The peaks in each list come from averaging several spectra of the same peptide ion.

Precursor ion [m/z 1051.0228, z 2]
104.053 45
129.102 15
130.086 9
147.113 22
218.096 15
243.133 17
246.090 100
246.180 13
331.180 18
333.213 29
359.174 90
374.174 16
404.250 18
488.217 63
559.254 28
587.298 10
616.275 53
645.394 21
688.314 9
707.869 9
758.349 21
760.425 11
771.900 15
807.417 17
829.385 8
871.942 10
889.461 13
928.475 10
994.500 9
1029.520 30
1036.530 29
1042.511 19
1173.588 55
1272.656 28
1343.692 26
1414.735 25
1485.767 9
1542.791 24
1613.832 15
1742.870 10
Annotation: 246.090 b2+; 359.174 b3+; 488.217 b4+; 1173.588 y10+; 616.275 b6+; 104.053 imm. M; 1036.530 y9+; 333.213 y3+; 1272.656 y11+; 559.254 b5+; 1343.692 y12+; 1414.735 y13+; 1542.791 y15+; 147.113 y1+; 758.349 b8+; 645.394 y6+; 1042.511 precursor-NH3++; 331.180 a3+; 404.250 y4+; 243.133 internal IE; 807.417 y16++; 374.174 internal MIE; 771.900 y15++; 129.102 y1-H2O+; 1613.832 y16+; 218.096 a2+; 246.180 y2+; 889.461 y8+; 760.425 y7+; 871.942 y17++; 587.298 y10++; 1742.870 y17+; 707.869 y13++; 1485.767 y14+; 130.086 y1-NH3+; 829.385 b9+
Top hit: [Carbamyl]-AMIEAGAAAVHFEDQLASVK (99%)
Mods: carbamylation on the N-terminus; Protein's organism: Escherichia coli; Order taken from the database: A1-M2, Q15-L16

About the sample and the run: The sample was obtained from Escherichia coli. Fragmentation technique: HCD.